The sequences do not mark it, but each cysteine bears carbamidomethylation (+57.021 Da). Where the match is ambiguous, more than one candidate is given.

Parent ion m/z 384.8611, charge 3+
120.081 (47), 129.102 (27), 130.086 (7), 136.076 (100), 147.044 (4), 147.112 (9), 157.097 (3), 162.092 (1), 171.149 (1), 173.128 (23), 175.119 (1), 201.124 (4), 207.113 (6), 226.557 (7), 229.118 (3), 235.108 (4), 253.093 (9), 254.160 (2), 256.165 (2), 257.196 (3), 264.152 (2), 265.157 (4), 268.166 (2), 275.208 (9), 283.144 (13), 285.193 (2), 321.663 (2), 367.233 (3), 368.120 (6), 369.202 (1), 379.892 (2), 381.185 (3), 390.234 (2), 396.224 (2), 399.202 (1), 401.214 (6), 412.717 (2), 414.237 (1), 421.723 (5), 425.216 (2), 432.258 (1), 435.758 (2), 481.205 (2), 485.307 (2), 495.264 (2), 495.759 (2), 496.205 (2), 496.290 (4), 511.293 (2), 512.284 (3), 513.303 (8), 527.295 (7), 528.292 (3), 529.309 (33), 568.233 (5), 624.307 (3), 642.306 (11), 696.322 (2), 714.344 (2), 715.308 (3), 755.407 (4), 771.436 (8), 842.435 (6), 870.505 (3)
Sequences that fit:
  YFSIDHDKK 99%
Formula: C53H77N13O16; Share of listed intensity explained: 69%; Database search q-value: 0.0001; Protein match: O-glycosyl hydrolase (Ferpe_0453, H9UAQ0); Neutral mass: 1151.561 Da; Stretches of unproven order: none
Interpreted peaks: {"120.081": "immonium F", "129.102": "y1-H2O", "130.086": "y1-NH3", "136.076": "immonium Y", "147.112": "y1", "173.128": "SI-CO internal", "201.124": "SI internal", "207.113": "FS-CO internal", "229.118": "ID internal", "235.108": "FS internal", "253.093": "DH internal", "257.196": "y2-H2O", "264.152": "y4++", "275.208": "y2", "283.144": "a2", "321.663": "y5++", "368.120": "DHD internal", "369.202": "y6-H2O++", "381.185": "HDK internal", "390.234": "y3", "412.717": "y7-H2O++", "421.723": "y7++", "481.205": "IDHD internal", "495.264": "y8++", "527.295": "y4", "624.307": "y5-H2O", "755.407": "y6", "842.435": "y7"}
Further peaks fit a co-eluting peptide: KGVVEIPREK, 3+, precursor 385.57. Ions: b3 285.193, y3 432.258, b5 513.303, y4 529.309, y6 771.436, y7 870.505

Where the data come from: Taxonomy: Fervidobacterium pennivorans DSM 9078. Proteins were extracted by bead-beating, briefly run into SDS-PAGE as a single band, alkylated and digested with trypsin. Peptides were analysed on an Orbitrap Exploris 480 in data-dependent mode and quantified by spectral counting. Recorded for this sample: strain: DSM 9078; genome: CP003260. The proteins had been digested by trypsin. The instrument was Orbitrap Exploris 480.